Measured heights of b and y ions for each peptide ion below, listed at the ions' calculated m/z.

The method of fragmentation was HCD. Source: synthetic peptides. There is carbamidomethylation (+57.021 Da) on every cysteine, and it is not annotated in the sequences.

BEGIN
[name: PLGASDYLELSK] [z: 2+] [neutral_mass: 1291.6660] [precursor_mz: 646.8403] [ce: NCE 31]
147.113 ... 14 [y1]
211.144 ... 52 [b2]
234.145 ... 21 [y2]
268.166 ... 26 [b3]
339.203 ... 15 [b4]
347.229 ... 14 [y3]
426.235 ... 4 [b5]
476.271 ... 13 [y4]
541.262 ... 5 [b6]
589.356 ... 7 [y5]
598.314 ... 6 [y11^2]
704.325 ... 5 [b7]
752.419 ... 10 [y6]
817.409 ... 4 [b8]
867.446 ... 8 [y7]
946.452 ... 8 [b9]
954.478 ... 23 [y8]
1025.515 ... 11 [y9]
1082.536 ... 100 [y10]
1195.620 ... 29 [y11]
END

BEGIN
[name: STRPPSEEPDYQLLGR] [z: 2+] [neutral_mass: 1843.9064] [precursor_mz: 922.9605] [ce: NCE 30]
175.119 ... 28 [y1]
345.188 ... 96 [b3]
630.281 ... 9 [b11^2]
694.310 ... 20 [b12^2]
749.430 ... 100 [y6]
750.870 ... 57 [y13^2]
755.368 ... 22 [b7]
884.411 ... 37 [b8]
961.510 ... 36 [y8]
1090.553 ... 21 [y9]
1096.491 ... 61 [b10]
1500.733 ... 31 [y13]
END

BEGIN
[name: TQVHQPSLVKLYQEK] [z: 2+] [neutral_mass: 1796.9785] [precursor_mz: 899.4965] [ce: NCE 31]
147.113 ... 3 [y1]
230.114 ... 23 [b2]
276.155 ... 5 [y2]
329.182 ... 9 [b3]
404.214 ... 6 [y3]
466.241 ... 34 [b4]
567.277 ... 16 [y4]
594.299 ... 57 [b5]
616.362 ... 3 [b11^2]
666.880 ... 2 [y11^2]
680.361 ... 15 [y5]
697.893 ... 3 [b12^2]
735.409 ... 25 [y12^2]
761.922 ... 3 [b13^2]
784.943 ... 13 [y13^2]
808.456 ... 13 [y6]
826.444 ... 5 [b14^2]
848.973 ... 3 [y14^2]
891.468 ... 14 [b8]
907.525 ... 5 [y7]
990.537 ... 16 [b9]
1020.609 ... 3 [y8]
1107.641 ... 5 [y9]
1118.632 ... 3 [b10]
1204.694 ... 100 [y10]
1231.716 ... 3 [b11]
1332.752 ... 9 [y11]
1394.779 ... 5 [b12]
1469.811 ... 8 [y12]
END

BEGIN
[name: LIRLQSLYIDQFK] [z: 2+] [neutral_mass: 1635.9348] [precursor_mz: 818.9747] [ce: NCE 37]
147.113 ... 28 [y1]
227.175 ... 4 [b2]
294.181 ... 38 [y2]
356.229 ... 1 [b6^2]
383.277 ... 10 [b3]
412.771 ... 3 [b7^2]
422.240 ... 11 [y3]
494.303 ... 5 [b8^2]
496.361 ... 3 [b4]
537.267 ... 16 [y4]
624.419 ... 10 [b5]
650.351 ... 5 [y5]
711.451 ... 14 [b6]
813.414 ... 5 [y6]
824.535 ... 45 [b7]
926.498 ... 1 [y7]
987.599 ... 60 [b8]
1013.530 ... 3 [y8]
1100.683 ... 12 [b9]
1215.710 ... 100 [b10]
1254.673 ... 1 [y10]
1343.768 ... 19 [b11]
1490.837 ... 3 [b12]
END

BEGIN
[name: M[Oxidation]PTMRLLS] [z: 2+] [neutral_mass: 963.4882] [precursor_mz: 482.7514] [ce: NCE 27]
106.050 ... 49 [y1]
219.134 ... 20 [y2]
245.095 ... 48 [b2]
317.146 ... 9 [b5^2]
346.143 ... 4 [b3]
360.707 ... 1 [y6^2]
373.688 ... 41 [b6^2]
409.234 ... 48 [y7^2]
430.230 ... 52 [b7^2]
488.319 ... 17 [y4]
619.360 ... 39 [y5]
633.285 ... 5 [b5]
720.407 ... 93 [y6]
746.369 ... 31 [b6]
817.460 ... 100 [y7]
859.453 ... 12 [b7]
END

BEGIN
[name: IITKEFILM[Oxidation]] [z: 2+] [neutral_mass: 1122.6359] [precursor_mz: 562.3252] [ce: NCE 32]
166.053 ... 100 [y1]
227.175 ... 25 [b2]
279.137 ... 55 [y2]
328.223 ... 4 [b3]
392.221 ... 4 [y3]
456.318 ... 3 [b4]
539.290 ... 5 [y4]
585.361 ... 10 [b5]
668.332 ... 3 [y5]
732.429 ... 54 [b6]
796.427 ... 8 [y6]
845.513 ... 33 [b7]
897.475 ... 86 [y7]
958.597 ... 9 [b8]
1010.559 ... 15 [y8]
END

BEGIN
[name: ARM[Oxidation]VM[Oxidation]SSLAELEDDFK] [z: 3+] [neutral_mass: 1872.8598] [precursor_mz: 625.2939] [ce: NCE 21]
147.113 ... 5 [y1]
294.181 ... 10 [y2]
311.146 ... 10 [b5^2]
354.662 ... 5 [b6^2]
398.178 ... 19 [b7^2]
409.208 ... 3 [y3]
448.206 ... 6 [y7^2]
454.720 ... 52 [b8^2]
483.724 ... 22 [y8^2]
490.239 ... 55 [b9^2]
524.235 ... 22 [y4]
540.266 ... 13 [y9^2]
554.760 ... 49 [b10^2]
611.302 ... 27 [b11^2]
621.285 ... 15 [b5]
653.278 ... 70 [y5]
675.823 ... 4 [b12^2]
708.317 ... 5 [b6]
766.362 ... 75 [y6]
795.349 ... 37 [b7]
895.404 ... 78 [y7]
908.433 ... 30 [b8]
966.441 ... 100 [y8]
979.470 ... 17 [b9]
1079.526 ... 20 [y9]
1108.513 ... 11 [b10]
END

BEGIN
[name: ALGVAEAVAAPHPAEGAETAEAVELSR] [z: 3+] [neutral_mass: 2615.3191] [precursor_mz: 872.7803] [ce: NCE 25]
175.119 ... 3 [y1]
185.128 ... 17 [b2]
242.150 ... 36 [b3]
262.151 ... 2 [y2]
341.218 ... 29 [b4]
375.235 ... 3 [y3]
412.255 ... 15 [b5]
504.278 ... 4 [y4]
541.298 ... 15 [b6]
603.346 ... 4 [y5]
612.335 ... 19 [b7]
674.383 ... 6 [y6]
711.404 ... 13 [b8]
765.376 ... 9 [y15^2]
782.441 ... 12 [b9]
803.426 ... 7 [y7]
821.415 ... 2 [b18^2]
833.905 ... 14 [y16^2]
853.478 ... 6 [b10]
874.463 ... 5 [y8]
882.432 ... 47 [y17^2]
917.950 ... 45 [y18^2]
953.469 ... 76 [y19^2]
975.511 ... 4 [y9]
1003.003 ... 47 [y20^2]
1007.497 ... 1 [b22^2]
1038.521 ... 58 [y21^2]
1087.589 ... 2 [b12]
1103.043 ... 44 [y22^2]
1104.553 ... 9 [y10]
1121.553 ... 2 [b24^2]
1138.561 ... 100 [y23^2]
1175.590 ... 2 [y11]
1188.095 ... 6 [y24^2]
1216.606 ... 29 [y25^2]
1232.612 ... 5 [y12]
1361.654 ... 2 [y13]
1529.744 ... 13 [y15]
1763.856 ... 2 [y17]
END

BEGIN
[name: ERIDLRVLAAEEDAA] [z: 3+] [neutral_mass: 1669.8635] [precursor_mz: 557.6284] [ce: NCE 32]
161.092 ... 11 [y2]
498.303 ... 4 [b8^2]
514.262 ... 10 [b4]
533.822 ... 6 [b9^2]
569.341 ... 20 [b10^2]
633.862 ... 28 [b11^2]
698.383 ... 18 [b12^2]
755.897 ... 100 [b13^2]
791.415 ... 12 [b14^2]
1044.532 ... 15 [y10]
END

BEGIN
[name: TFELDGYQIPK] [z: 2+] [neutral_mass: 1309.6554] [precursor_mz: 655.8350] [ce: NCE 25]
147.113 ... 4 [y1]
244.166 ... 56 [y2]
249.123 ... 66 [b2]
357.250 ... 10 [y3]
378.166 ... 47 [b3]
485.308 ... 6 [y4]
491.250 ... 11 [b4]
531.777 ... 5 [y9^2]
605.311 ... 7 [y10^2]
606.277 ... 7 [b5]
648.372 ... 6 [y5]
663.298 ... 1 [b6]
705.393 ... 29 [y6]
820.420 ... 58 [y7]
826.362 ... 3 [b7]
933.504 ... 60 [y8]
954.420 ... 8 [b8]
1062.547 ... 100 [y9]
1067.504 ... 12 [b9]
1209.615 ... 1 [y10]
END

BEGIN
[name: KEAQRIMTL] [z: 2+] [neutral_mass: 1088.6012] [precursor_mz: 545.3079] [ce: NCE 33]
132.102 ... 27 [y1]
233.150 ... 11 [y2]
258.145 ... 7 [b2]
429.237 ... 12 [b7^2]
613.342 ... 9 [b5]
761.434 ... 10 [y6]
832.471 ... 95 [y7]
857.466 ... 11 [b7]
961.514 ... 100 [y8]
END

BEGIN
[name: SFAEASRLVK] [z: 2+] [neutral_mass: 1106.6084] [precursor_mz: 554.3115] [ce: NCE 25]
147.113 ... 62 [y1]
235.108 ... 97 [b2]
246.181 ... 16 [y2]
306.145 ... 39 [b3]
337.221 ... 2 [y6^2]
359.265 ... 5 [y3]
375.182 ... 19 [b7^2]
401.743 ... 10 [y7^2]
431.725 ... 17 [b8^2]
435.187 ... 14 [b4]
437.261 ... 100 [y8^2]
481.259 ... 8 [b9^2]
506.225 ... 4 [b5]
510.795 ... 31 [y9^2]
515.366 ... 6 [y4]
593.257 ... 1 [b6]
602.398 ... 26 [y5]
673.436 ... 41 [y6]
749.358 ... 11 [b7]
802.478 ... 37 [y7]
862.442 ... 25 [b8]
873.515 ... 77 [y8]
961.510 ... 51 [b9]
1020.584 ... 1 [y9]
END

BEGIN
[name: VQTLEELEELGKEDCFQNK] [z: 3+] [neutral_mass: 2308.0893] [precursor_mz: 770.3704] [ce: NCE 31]
147.113 ... 12 [y1]
228.134 ... 100 [b2]
261.156 ... 41 [y2]
329.182 ... 24 [b3]
389.214 ... 11 [y3]
442.266 ... 3 [b4]
534.743 ... 2 [y8^2]
536.283 ... 12 [y4]
563.253 ... 8 [y9^2]
619.795 ... 11 [y10^2]
684.317 ... 10 [y11^2]
696.313 ... 27 [y5]
748.838 ... 16 [y12^2]
805.380 ... 25 [y13^2]
811.340 ... 17 [y6]
869.901 ... 24 [y14^2]
934.423 ... 37 [y15^2]
940.383 ... 28 [y7]
990.965 ... 22 [y16^2]
1041.488 ... 70 [y17^2]
1068.478 ... 13 [y8]
1105.518 ... 2 [y18^2]
1125.499 ... 56 [y9]
1238.583 ... 19 [y10]
1367.626 ... 14 [y11]
1496.669 ... 14 [y12]
1609.753 ... 8 [y13]
1738.795 ... 3 [y14]
END